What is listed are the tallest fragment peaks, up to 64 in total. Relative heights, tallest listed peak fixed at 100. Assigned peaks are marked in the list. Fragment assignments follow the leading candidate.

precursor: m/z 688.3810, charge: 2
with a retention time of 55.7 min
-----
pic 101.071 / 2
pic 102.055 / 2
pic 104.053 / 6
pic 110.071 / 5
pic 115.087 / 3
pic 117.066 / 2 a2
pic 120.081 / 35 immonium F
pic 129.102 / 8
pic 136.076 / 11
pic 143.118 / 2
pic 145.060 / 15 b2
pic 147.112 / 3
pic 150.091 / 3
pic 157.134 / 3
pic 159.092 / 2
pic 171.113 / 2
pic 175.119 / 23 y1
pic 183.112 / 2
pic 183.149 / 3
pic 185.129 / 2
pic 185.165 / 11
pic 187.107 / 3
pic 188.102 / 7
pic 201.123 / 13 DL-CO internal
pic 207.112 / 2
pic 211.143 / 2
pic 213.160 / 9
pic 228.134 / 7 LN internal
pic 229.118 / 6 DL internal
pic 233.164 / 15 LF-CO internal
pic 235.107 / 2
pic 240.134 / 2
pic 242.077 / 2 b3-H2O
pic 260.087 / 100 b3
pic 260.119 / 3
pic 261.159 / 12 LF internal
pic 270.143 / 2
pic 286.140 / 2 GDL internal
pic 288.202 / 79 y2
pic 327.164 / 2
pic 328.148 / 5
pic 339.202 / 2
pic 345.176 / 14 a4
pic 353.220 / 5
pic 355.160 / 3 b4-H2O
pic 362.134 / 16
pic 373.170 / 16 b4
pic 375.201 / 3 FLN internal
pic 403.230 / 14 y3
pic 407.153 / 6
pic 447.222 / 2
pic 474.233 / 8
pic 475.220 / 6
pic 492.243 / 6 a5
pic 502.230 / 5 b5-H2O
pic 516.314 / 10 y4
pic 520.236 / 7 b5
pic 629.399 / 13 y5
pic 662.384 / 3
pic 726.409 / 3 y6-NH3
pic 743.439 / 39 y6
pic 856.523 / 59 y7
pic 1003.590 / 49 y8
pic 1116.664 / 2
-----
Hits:
- SGDLFLNLLDLR | 0.99
Formula: C62H102N16O19
Calculated monoisotopic mass: 1374.7507 Da
Error: -2.4 ppm
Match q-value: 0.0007
Protein: PAS domain-containing protein (PCOR1329_LOCUS2448, A0ABN9PFC1)
Position in protein: 414-425
Order not fixed by the main ion series: S1-G2

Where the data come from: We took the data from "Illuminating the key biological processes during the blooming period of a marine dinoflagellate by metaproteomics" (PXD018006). Sample origin: Prorocentrum donghaiense. Sample details: material: cells (field phytoplankton); setting: coastal sea, dinoflagellate bloom area; extract: tryptic peptides, high-pH reversed-phase fraction. Enzyme: trypsin. Fragmentation by HCD; spectra measured on Q Exactive HF.